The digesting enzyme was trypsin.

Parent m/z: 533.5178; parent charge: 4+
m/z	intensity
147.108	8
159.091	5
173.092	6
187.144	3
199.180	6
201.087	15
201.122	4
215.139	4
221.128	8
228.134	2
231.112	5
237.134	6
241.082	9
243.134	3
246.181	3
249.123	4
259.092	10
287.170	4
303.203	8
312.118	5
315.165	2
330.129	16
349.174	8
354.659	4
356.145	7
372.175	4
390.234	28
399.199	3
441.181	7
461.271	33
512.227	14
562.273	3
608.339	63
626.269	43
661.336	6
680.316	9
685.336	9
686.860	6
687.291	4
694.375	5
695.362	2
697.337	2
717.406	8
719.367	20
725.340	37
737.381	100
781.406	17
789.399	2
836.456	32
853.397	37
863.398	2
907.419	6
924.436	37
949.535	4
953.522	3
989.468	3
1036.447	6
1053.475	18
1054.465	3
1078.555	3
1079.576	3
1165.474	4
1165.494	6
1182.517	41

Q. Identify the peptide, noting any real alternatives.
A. {"VHGM[+15.9949]ANVQAEELVEFASGVK": 0.99}

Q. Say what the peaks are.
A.
173.092 AE-CO internal
201.087 AE internal
215.139 EL-CO internal
228.134 VQ internal
237.134 b2
241.082 EE-H2O internal
243.134 EL internal
246.181 y2
259.092 EE internal
303.203 y3
312.118 AEE-H2O internal
315.165 ASGV internal
330.129 AEE internal
354.659 b7-NH3 2+
372.175 EEL internal
390.234 y4
461.271 y5
512.227 b5
562.273 b6-CH4SO
608.339 y6
626.269 b6
661.336 b7-CH4SO
719.367 y7-H2O
725.340 b7
737.381 y7
789.399 b8-CH4SO
836.456 y8
853.397 b8
924.436 b9
949.535 y9
1036.447 b10-NH3
1053.475 b10
1165.494 b11-NH3
1182.517 b11

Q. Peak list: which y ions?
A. y2, y3, y4, y5, y6, y7, y8 and y9.